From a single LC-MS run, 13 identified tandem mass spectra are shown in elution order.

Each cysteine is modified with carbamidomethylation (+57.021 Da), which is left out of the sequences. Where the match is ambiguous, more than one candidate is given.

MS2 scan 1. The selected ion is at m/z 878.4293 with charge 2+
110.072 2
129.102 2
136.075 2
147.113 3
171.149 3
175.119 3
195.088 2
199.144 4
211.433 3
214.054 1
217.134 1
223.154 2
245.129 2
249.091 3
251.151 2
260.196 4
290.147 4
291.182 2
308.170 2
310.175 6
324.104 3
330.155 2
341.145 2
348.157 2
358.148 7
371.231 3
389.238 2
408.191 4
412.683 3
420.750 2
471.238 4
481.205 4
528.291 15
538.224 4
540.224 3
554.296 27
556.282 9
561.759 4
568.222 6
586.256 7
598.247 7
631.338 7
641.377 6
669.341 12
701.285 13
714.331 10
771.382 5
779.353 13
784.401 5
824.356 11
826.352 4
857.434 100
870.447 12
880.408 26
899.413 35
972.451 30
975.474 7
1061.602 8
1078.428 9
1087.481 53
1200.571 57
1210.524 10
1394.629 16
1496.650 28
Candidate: VVYGHLDDPENQELK [0.99]
Calculated monoisotopic mass: 1754.8475 Da
Mass error: -2.0 ppm
Peak identities: 857.434 is y7+; 1200.571 is y10+; 1087.481 is y9+; 899.413 is b8+; 972.451 is y8+; 1496.650 is b13+; 1394.629 is y12+; 528.291 is a5+; 779.353 is y13++; 556.282 is b5+; 631.338 is y5+; 598.247 is int PENQE; 358.148 is int YGH; 784.401 is b7+; 481.205 is int HLDD; 199.144 is b2+; 260.196 is y2+; 371.231 is y3-H2O+; 171.149 is a2+; 147.113 is y1+; 341.145 is int PEN; 389.238 is y3+; 129.102 is y1-H2O+; 136.075 is immonium Y; 110.072 is immonium H; 251.151 is int HL; 308.170 is int GHL; 195.088 is int GH; 223.154 is int HL-CO

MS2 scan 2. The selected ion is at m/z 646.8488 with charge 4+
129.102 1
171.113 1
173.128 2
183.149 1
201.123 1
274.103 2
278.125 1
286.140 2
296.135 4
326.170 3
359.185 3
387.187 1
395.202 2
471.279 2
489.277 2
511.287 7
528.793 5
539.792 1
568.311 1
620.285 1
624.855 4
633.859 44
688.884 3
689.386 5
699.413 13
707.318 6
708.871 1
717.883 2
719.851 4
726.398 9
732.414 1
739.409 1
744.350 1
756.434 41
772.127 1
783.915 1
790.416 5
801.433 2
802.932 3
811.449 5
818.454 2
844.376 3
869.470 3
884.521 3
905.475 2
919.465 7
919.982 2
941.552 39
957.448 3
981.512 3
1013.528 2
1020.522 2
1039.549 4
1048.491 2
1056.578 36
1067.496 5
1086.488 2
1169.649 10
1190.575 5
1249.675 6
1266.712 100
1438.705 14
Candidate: ASHVPTIAQLKPGVVELHSGAESEK [0.90]
Calculated monoisotopic mass: 2583.3657 Da
Mass error: +0.2 ppm
Peak identities: 1438.705 is y14+; 707.318 is y7+; 296.135 is b3+; 719.851 is y14++; 844.376 is y8+; 957.448 is y9+; 1086.488 is y10+; 395.202 is b4+; 905.475 is b9+; 620.285 is y6+; 129.102 is y1-H2O+; 783.915 is y15++; 278.125 is b3-H2O+

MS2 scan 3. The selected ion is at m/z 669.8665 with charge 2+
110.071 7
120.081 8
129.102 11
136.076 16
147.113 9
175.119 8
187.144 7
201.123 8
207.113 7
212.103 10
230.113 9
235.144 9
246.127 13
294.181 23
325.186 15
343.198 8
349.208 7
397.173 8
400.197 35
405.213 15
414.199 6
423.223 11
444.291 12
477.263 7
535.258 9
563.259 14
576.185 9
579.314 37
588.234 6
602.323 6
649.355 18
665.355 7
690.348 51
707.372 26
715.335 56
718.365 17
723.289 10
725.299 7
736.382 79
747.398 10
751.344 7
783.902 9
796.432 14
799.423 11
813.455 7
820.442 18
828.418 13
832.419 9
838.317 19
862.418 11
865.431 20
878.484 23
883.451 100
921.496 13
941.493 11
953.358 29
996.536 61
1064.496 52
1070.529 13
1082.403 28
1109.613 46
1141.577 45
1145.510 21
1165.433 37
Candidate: QTILFSATQTTK [0.99]
Calculated monoisotopic mass: 1337.7191 Da
Mass error: -0.5 ppm
Peak identities: 883.451 is y8+; 736.382 is y7+; 996.536 is y9+; 1109.613 is y10+; 649.355 is y6+; 325.186 is b3-H2O+; 129.102 is y1-H2O+; 212.103 is b2-H2O+; 147.113 is y1+; 230.113 is b2+; 120.081 is immonium F; 343.198 is b3+; 349.208 is y3+; 477.263 is y4+

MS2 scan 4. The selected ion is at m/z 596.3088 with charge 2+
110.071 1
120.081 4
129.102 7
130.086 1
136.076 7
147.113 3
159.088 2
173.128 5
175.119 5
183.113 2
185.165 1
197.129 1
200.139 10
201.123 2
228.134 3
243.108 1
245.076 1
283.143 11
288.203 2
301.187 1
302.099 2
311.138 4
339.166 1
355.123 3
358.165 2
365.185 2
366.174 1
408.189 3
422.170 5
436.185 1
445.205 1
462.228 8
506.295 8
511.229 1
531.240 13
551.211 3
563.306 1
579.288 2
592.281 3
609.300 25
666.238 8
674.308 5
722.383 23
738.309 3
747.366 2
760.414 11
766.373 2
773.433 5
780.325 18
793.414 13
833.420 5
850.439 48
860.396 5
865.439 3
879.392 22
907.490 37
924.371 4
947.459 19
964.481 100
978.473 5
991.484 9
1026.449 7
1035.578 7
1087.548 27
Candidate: NLNGAIFSAER [0.99]
Calculated monoisotopic mass: 1190.6044 Da
Mass error: -1.1 ppm
Peak identities: 964.481 is y9+; 850.439 is y8+; 609.300 is y5+; 722.383 is y6+; 947.459 is y9-NH3+; 793.414 is y7+; 200.139 is a2+; 462.228 is y4+; 833.420 is y8-NH3+; 175.119 is y1+; 120.081 is immonium F; 228.134 is b2+; 243.108 is int NGA; 445.205 is y4-NH3+

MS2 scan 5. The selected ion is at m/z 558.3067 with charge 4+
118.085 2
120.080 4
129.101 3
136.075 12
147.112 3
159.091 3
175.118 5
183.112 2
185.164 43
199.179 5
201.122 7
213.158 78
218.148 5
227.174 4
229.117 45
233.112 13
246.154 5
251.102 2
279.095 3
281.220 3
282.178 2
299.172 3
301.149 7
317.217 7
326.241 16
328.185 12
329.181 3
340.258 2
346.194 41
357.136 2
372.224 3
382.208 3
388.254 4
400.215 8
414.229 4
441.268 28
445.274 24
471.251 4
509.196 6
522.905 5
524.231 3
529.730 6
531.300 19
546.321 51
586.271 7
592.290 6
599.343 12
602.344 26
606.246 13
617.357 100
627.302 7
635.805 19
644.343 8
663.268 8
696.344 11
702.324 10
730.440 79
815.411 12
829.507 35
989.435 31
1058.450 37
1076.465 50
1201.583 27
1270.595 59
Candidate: VLTDEKEVTADSIVIATGAVAK [0.99]
Calculated monoisotopic mass: 2229.2104 Da
Mass error: -5.7 ppm
Peak identities: 617.357 is y7+; 730.440 is y8+; 213.158 is b2+; 546.321 is y6+; 229.117 is int EV; 185.164 is a2+; 829.507 is y9+; 1201.583 is b11+; 445.274 is y5+; 635.805 is b12-H2O++; 326.241 is int IVI; 599.343 is y7-H2O+; 815.411 is b7+; 201.122 is y2-NH3+; 301.149 is int ATGA; 317.217 is y3+; 592.290 is b11-H2O++; 218.148 is y2+; 388.254 is y4+; 129.101 is y1-H2O+; 147.112 is y1+; 299.172 is int GAVA; 329.181 is int TGAV

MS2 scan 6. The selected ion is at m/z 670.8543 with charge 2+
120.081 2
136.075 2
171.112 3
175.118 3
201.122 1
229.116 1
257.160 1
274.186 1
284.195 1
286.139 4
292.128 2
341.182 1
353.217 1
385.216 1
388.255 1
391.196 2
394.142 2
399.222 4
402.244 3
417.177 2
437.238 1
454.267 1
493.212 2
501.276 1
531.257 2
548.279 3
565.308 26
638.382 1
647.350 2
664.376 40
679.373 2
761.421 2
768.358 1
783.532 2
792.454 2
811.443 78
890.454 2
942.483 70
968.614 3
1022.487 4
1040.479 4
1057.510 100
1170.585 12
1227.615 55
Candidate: LGLDMFVYQVR [0.99]
Calculated monoisotopic mass: 1339.6958 Da
Mass error: -1.3 ppm
Peak identities: 1057.510 is y8+; 811.443 is y6+; 942.483 is y7+; 1227.615 is y10+; 664.376 is y5+; 565.308 is y4+; 1170.585 is y9+; 399.222 is b4+; 286.139 is int GLD; 1040.479 is y8-NH3+; 402.244 is y3+; 548.279 is y4-NH3+; 171.112 is b2+; 175.118 is y1+; 394.142 is int DMF; 391.196 is int VYQ; 292.128 is int YQ; 120.081 is immonium F; 136.075 is immonium Y; 493.212 is int DMFV; 647.350 is y5-NH3+; 417.177 is int GLDM; 385.216 is y3-NH3+; 229.116 is int LD; 274.186 is y2+; 257.160 is y2-NH3+; 284.195 is b3+; 201.122 is int LD-CO

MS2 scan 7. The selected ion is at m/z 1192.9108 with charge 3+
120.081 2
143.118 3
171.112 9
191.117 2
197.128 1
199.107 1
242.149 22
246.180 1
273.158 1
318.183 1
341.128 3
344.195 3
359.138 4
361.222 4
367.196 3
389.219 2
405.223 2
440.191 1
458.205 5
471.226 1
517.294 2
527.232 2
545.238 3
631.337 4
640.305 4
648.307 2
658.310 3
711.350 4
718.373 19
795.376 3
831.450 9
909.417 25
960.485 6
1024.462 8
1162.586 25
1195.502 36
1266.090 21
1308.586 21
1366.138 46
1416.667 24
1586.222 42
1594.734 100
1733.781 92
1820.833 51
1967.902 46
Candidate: GIAFPTCVSINGVVGHFSPTEEDTTELSNGDVVK [0.90]
Calculated monoisotopic mass: 3575.7090 Da
Mass error: +0.4 ppm
Peak identities: 1594.734 is y30++; 1733.781 is y16+; 1820.833 is y17+; 1967.902 is y18+; 1366.138 is y26++; 1586.222 is y30-NH3++; 1162.586 is y11+; 242.149 is b3+; 1266.090 is y24++; 718.373 is y7+; 171.112 is b2+; 831.450 is y8+; 960.485 is y9+; 458.205 is int PTCV; 631.337 is y6+; 359.138 is int PTC; 361.222 is a4+; 341.128 is int PTC-H2O; 143.118 is a2+; 545.238 is int PTCVS; 517.294 is y5+; 389.219 is b4+; 120.081 is immonium F; 246.180 is y2+; 199.107 is int PT

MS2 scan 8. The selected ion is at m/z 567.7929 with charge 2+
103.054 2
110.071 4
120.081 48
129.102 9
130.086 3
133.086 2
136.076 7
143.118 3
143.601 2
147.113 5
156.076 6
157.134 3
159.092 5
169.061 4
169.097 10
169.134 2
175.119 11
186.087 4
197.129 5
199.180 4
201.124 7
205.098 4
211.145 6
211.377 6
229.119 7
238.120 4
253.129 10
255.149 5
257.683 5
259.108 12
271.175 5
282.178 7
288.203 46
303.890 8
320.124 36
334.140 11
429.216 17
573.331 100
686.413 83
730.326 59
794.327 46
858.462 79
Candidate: [+42.0106]-SFGDLGLDLR [0.99]
Calculated monoisotopic mass: 1133.5717 Da
Mass error: -0.4 ppm
Peak identities: 573.331 is y5+; 686.413 is y6+; 858.462 is y8+; 120.081 is immonium F; 288.203 is y2+; 320.124 is int FGD; 259.108 is b2-H2O+; 334.140 is b3+; 175.119 is y1+; 201.124 is int DL-CO; 229.119 is int DL; 271.175 is y2-NH3+; 205.098 is int FG

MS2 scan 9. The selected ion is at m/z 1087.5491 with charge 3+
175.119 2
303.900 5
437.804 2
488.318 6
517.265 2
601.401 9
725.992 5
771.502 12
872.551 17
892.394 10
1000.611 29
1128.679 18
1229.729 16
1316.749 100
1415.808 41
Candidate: LAETTDNFTSYSSNGSAVVSTQQTGILSLLR [0.90]
Calculated monoisotopic mass: 3259.6208 Da
Mass error: +1.4 ppm
Peak identities: 1316.749 is y12+; 1415.808 is y13+; 1000.611 is y9+; 1128.679 is y10+; 872.551 is y8+; 1229.729 is y11+; 771.502 is y7+; 892.394 is b8+; 601.401 is y5+; 488.318 is y4+; 175.119 is y1+

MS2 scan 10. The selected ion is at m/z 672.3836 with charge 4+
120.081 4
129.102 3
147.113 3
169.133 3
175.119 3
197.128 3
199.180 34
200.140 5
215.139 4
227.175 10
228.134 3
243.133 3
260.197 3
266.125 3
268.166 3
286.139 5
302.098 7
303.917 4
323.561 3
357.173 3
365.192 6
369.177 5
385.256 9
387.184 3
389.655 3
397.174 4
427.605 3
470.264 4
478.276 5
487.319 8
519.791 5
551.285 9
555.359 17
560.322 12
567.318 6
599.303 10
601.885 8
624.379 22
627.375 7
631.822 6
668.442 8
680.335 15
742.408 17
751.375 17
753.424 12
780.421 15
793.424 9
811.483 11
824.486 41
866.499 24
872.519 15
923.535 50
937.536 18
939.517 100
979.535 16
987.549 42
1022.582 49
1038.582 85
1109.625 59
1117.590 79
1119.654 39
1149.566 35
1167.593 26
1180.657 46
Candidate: LIEDGLALLRDPSLAAVDTVHQVLK [0.90]
Calculated monoisotopic mass: 2685.5065 Da
Mass error: -0.5 ppm
Peak identities: 939.517 is y8+; 1038.582 is y9+; 1109.625 is y10+; 1180.657 is y11+; 824.486 is y7+; 199.180 is a2+; 624.379 is y5+; 979.535 is y18-NH3++; 227.175 is b2+; 487.319 is y4+; 302.098 is int EDG; 365.192 is int VHQ; 519.791 is y9++; 478.276 is int HQVL; 286.139 is int DGL; 470.264 is y8++; 260.197 is y2+; 387.184 is int AVDT; 147.113 is y1+; 357.173 is int DGLA; 129.102 is y1-H2O+

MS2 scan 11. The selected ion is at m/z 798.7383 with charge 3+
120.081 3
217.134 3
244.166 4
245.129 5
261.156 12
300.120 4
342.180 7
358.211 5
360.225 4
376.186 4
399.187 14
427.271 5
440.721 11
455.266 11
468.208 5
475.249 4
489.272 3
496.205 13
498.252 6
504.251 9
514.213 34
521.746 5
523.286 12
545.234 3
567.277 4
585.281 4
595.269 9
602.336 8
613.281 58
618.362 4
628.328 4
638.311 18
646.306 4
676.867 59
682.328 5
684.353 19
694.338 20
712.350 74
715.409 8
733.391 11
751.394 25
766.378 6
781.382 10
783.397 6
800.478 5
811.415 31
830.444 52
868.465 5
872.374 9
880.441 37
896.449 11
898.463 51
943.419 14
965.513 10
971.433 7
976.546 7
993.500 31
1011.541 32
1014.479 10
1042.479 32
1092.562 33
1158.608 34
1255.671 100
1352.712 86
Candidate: VPSDVDVVCAPPFLFLDYVNK [0.99]
Calculated monoisotopic mass: 2393.1977 Da
Mass error: -1.9 ppm
Peak identities: 1255.671 is y10+; 1352.712 is y11+; 712.350 is b7+; 676.867 is y11++; 613.281 is b6+; 898.463 is y7+; 880.441 is y7-H2O+; 514.213 is int PSDVD; 1158.608 is y9+; 1042.479 is b10+; 1011.541 is y8+; 811.415 is b8+; 751.394 is y6+; 694.338 is b7-H2O+; 684.353 is a7+; 638.311 is y5+; 399.187 is b4+; 523.286 is y4+; 261.156 is y2+; 733.391 is y6-H2O+; 455.266 is int PPFL; 595.269 is b6-H2O+; 715.409 is int PPFLFL; 971.433 is b9+; 342.180 is int PPF; 498.252 is b5+; 783.397 is y13-H2O++; 245.129 is int PF; 358.211 is int PFL; 585.281 is a6+; 300.120 is int PSD; 360.225 is y3+; 628.328 is y10++; 376.186 is int FLD; 618.362 is int PFLFL; 489.272 is int LFLD; 217.134 is int PF-CO; 120.081 is immonium F

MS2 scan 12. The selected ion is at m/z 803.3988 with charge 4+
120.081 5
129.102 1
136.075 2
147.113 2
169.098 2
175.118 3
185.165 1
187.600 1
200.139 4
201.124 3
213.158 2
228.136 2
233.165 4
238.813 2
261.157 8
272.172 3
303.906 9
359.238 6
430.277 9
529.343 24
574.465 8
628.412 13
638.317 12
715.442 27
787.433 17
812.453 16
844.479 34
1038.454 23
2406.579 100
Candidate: IFEEGSLFDPAVLDITDEDM[+15.9949]LESVVAAIR [0.90]
Calculated monoisotopic mass: 3209.5690 Da
Mass error: -0.9 ppm
Peak identities: 844.479 is y8+; 715.442 is y7+; 529.343 is y5+; 628.412 is y6+; 430.277 is y4+; 261.157 is b2+; 359.238 is y3+; 120.081 is immonium F; 233.165 is a2+; 175.118 is y1+

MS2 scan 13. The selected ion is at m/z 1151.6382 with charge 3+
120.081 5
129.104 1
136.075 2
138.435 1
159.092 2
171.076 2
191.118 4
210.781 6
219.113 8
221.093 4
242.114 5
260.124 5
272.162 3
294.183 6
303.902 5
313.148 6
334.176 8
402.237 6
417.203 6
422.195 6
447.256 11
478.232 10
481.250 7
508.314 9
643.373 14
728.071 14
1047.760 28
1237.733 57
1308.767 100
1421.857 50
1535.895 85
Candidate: FASTAVTLGYILFWYALNIAFNLLNKTIFK [0.90]
Calculated monoisotopic mass: 3451.8948 Da
Mass error: -0.6 ppm
Peak identities: 1308.767 is y11+; 1535.895 is y13+; 1237.733 is y10+; 1421.857 is y12+; 478.232 is b5+; 508.314 is y4+; 219.113 is b2+; 334.176 is int LGY; 294.183 is y2+; 242.114 is int AST-H2O; 260.124 is int AST; 120.081 is immonium F; 191.118 is a2+; 221.093 is int GY; 272.162 is int TAV; 159.092 is immonium W; 136.075 is immonium Y; 129.104 is y1-H2O+

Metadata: The sample is from Polytomella sp. SAG 198.80. Experimental condition: strain: SAG 198.80; material: cells; medium: HAP medium with acetate (1 gC/L); time: exponential growth phase. The proteins underwent trypsin digestion. Instrument = Q Exactive HF.